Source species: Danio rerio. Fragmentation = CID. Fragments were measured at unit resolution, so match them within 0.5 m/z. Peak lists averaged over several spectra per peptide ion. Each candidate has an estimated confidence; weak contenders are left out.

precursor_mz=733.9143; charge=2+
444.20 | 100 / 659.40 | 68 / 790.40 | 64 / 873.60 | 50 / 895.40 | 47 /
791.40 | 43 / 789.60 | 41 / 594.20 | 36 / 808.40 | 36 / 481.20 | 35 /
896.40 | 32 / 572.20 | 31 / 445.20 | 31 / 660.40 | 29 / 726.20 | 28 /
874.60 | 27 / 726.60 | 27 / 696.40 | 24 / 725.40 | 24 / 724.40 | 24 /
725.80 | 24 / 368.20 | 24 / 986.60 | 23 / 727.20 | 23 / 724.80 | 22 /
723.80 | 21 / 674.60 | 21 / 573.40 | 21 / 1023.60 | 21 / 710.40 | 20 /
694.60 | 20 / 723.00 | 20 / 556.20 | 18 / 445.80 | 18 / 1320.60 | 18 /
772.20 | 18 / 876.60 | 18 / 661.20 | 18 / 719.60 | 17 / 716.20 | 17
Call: Q[Gln->pyro-Glu]GQALITLSQPVTK
Confidence: confident, 99%
Mods: cyclisation to pyroglutamate on Q1 | Calculated monoisotopic mass: 1465.8140 Da | Cleavages seen: 8 of 13 | Order not shown by the fragments: Q1-A4, P11-T13
Identified fragments:
y4	444.20
y6	659.40
b8-H2O	790.40
y8	873.60
b9	895.40
b6	594.20
b8	808.40
b5	481.20
b9 isotope	896.40
y5	572.20
y4 isotope	445.20
y6 isotope	660.40
y8 isotope	874.60
b4	368.20
y9	986.60
precursor-H2O²⁺	724.80
b10	1023.60
b13	1320.60
y7	772.20